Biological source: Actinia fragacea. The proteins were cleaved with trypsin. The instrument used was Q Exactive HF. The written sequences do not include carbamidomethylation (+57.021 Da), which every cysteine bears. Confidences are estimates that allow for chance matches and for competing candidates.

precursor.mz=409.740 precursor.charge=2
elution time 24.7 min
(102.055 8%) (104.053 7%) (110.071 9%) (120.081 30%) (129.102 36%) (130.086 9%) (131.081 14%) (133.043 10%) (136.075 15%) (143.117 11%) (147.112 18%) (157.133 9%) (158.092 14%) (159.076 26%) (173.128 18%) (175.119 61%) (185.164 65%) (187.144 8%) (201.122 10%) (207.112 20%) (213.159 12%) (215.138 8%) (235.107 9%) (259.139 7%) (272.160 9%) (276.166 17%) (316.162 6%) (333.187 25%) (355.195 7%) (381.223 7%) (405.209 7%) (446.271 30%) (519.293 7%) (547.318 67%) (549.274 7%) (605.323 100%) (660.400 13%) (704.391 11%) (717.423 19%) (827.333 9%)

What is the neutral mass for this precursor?
The value is 817.465 Da, the product of (m/z − 1.00728) and 2.

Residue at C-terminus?
Arginine (R)

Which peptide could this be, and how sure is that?
TGLTIGTR, 99%

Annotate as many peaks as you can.
175.119 y1 | 276.166 y2 | 333.187 y3 | 446.271 y4 | 547.318 y5 | 660.400 y6 | 717.423 y7 | 159.076 b2 | 272.160 b3 | 158.092 y1-NH3 | 259.139 y2-NH3 | 316.162 y3-NH3 | 355.195 b4-H2O | 131.081 a2 | 187.144 LT-CO internal | 215.138 LT internal

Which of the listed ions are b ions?
b2 and b3.

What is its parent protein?
MAM and LDL-receptor class A domain-containing protein 2-like (LOC116297172, A0A6P8I808, Actinia tenebrosa), residues 4210 to 4217.

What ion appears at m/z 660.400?
The signal at m/z 660.400 corresponds to y6, namely the last 6 residues (LTIGTR), charge 1+.

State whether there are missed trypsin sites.
None present.